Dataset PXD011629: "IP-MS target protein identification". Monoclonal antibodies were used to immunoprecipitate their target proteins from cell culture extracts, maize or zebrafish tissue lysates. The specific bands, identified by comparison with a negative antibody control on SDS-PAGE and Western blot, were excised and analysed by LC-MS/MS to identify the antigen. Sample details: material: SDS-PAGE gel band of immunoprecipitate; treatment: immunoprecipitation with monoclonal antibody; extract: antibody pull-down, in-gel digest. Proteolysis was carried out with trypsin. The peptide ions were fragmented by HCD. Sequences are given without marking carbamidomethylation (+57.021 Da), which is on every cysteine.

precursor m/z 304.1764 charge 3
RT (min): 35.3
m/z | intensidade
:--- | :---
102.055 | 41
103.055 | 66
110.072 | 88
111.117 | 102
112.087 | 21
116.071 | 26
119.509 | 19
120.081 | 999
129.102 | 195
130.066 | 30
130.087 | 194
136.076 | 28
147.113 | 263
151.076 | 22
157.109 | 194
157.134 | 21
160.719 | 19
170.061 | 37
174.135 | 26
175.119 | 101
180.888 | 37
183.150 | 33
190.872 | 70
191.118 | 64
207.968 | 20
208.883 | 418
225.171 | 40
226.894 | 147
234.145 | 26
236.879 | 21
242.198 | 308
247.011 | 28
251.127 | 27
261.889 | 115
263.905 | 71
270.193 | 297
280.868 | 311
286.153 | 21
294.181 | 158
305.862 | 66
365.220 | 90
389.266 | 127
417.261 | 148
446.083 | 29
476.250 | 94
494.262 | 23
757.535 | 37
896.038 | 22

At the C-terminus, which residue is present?
Lysine (K).

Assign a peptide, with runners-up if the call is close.
RIFEAFK - 99%

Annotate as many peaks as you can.
147.113 y1, 294.181 y2, 365.220 y3, 494.262 y4, 270.193 b2, 417.261 b3, 129.102 y1-H2O, 130.087 y1-NH3, 476.250 y4-H2O, 242.198 a2, 389.266 a3, 102.055 E immonium, 112.087 R-NH3 immonium, 120.081 F immonium

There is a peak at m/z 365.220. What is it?
m/z 365.220: y3, the last 3 residues (AFK), charge 1+.